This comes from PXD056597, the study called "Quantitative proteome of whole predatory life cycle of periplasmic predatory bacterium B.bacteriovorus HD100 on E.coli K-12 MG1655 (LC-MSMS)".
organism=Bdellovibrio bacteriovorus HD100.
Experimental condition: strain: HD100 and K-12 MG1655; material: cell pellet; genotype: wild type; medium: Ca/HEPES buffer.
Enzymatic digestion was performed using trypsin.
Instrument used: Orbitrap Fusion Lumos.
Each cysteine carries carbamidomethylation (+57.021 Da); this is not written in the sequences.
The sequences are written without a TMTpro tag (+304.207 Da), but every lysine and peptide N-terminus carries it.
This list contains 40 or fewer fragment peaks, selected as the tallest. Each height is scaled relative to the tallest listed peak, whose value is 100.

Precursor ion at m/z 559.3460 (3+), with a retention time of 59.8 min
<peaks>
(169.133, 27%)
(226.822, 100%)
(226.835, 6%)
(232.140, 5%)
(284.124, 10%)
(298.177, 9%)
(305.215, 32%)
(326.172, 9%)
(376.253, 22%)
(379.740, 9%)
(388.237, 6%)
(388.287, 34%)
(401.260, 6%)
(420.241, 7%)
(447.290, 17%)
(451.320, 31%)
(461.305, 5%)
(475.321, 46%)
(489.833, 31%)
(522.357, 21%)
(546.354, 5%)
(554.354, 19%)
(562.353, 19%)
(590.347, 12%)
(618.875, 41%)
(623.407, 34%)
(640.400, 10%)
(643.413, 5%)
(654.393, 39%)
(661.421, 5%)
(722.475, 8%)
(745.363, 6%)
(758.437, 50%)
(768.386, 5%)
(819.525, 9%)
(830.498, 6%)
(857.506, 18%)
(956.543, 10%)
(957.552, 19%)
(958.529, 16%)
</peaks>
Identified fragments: 451.32 = y(1)+, 522.36 = y(2)+, 623.41 = y(3)+, 722.48 = y(4)+, 819.53 = y(5)+, 376.25 = b(1)+, 475.32 = b(2)+, 643.41 = b(4)+, 758.44 = b(5)+, 857.51 = b(6)+, 401.26 = y(5)-H2O++, 284.12 = internal PAD, 298.18 = internal PVT, 305.22 = tag ion
Peptide call: AVPADVPVTAK
Probability: 99%
Competing matches: nothing close
Monoisotopic mass: 1675.0166 Da
Explained intensity: 39%
Bond coverage: 9 of 10
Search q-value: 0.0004
Source protein: tRNA-dihydrouridine synthase (Bd1314, Q6MNE4)
Protein positions: 129-139
Protein's organism: Bdellovibrio bacteriovorus
Measured neutral mass: 1675.016 Da
Order not fixed by the main ion series: P3-A4